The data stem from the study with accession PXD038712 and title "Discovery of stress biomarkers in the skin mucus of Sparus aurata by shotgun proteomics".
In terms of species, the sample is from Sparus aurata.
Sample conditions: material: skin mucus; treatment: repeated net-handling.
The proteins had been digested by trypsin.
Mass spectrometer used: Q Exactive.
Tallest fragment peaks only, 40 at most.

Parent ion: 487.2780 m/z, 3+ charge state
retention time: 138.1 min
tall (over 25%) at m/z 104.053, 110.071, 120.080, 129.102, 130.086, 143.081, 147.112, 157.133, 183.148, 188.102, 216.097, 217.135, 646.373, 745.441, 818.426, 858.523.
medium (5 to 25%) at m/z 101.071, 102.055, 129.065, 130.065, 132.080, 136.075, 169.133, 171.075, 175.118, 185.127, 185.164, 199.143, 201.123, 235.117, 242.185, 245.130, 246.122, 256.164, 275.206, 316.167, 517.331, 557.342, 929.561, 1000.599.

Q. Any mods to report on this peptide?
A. No modifications to list.

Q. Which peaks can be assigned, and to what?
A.
102.055  imm E
104.053  imm M
129.102  y1-H2O
130.086  y1-NH3
147.112  y1
188.102  a2
216.097  b2
256.164  int LAA
275.206  y2
316.167  int MLA
517.331  y4
557.342  y10(2+)
646.373  y5
745.441  y6
858.523  y7
929.561  y8
1000.599  y9

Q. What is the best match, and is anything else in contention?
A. {"NTMLAALVEELKK": 0.99}

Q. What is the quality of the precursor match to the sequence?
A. theoretical_mz=487.2778; error=+0.4 ppm.

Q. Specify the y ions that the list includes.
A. y1, y2, y4, y5, y6, y7, y8, y9 and y10.

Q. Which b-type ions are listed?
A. b2.

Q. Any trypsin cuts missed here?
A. Yes, 1: after K12.